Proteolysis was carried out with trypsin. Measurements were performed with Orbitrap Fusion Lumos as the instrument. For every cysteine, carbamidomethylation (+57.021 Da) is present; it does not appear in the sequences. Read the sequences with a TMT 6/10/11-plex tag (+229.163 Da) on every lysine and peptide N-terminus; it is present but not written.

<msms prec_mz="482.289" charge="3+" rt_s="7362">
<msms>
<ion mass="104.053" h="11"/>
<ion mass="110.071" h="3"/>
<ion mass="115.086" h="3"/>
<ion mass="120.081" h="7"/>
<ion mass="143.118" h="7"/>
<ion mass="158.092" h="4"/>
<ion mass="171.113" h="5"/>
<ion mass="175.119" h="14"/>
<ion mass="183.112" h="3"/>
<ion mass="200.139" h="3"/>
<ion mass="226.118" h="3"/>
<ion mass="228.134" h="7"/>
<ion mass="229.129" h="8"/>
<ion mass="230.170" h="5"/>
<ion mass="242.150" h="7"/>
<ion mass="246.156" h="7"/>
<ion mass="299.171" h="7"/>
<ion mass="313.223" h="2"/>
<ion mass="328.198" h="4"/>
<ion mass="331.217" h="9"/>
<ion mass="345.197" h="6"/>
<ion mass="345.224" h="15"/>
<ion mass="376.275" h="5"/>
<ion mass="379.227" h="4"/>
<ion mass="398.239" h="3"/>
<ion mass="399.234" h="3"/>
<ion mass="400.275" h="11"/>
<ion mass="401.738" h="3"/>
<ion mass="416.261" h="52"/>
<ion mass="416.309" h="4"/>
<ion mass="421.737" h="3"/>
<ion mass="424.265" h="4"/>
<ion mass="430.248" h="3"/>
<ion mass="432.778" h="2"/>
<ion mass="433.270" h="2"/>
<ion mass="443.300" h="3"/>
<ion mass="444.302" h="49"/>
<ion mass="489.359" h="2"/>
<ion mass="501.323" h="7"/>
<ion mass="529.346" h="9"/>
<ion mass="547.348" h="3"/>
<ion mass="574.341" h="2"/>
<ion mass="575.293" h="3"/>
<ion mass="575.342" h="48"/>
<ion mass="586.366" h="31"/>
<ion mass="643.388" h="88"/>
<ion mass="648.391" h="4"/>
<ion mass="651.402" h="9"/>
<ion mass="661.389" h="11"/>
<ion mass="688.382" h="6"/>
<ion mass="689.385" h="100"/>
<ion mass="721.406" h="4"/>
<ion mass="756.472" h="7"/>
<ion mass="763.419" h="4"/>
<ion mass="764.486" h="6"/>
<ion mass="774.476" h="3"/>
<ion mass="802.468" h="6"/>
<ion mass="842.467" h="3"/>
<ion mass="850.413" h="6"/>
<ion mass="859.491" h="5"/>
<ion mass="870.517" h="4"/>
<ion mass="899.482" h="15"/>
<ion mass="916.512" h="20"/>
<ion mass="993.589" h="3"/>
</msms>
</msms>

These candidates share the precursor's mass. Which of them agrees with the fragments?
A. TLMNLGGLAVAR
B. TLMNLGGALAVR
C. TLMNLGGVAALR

A
Matched b and y ions stand at 16 for A, 14 for B and 13 for C.

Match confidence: firm
Fragment annotation: y1 175.119 | y2 246.156 | y3 345.224 | y4 416.261 | y5 529.346 | y6 586.366 | y7 643.388 | y8 756.472 | y9 870.517 | b1 331.217 | b2 444.302 | b3 575.342 | b4 689.385 | b5 802.468 | b6 859.491 | b7 916.512 | y1-NH3 158.092 | y2-NH3 229.129 | y3-NH3 328.198 | y4-NH3 399.234 | b6-NH3 842.467 | b7-NH3 899.482 | a2 416.309 | a3 547.348 | a4 661.389 | a5 774.476 | int(LG-CO) 143.118 | int(LG) 171.113 | int(NL-CO) 200.139 | int(NL) 228.134 | int(GLA) 242.150 | int(GGLA) 299.171 | M immonium 104.053 | tag ion 230.170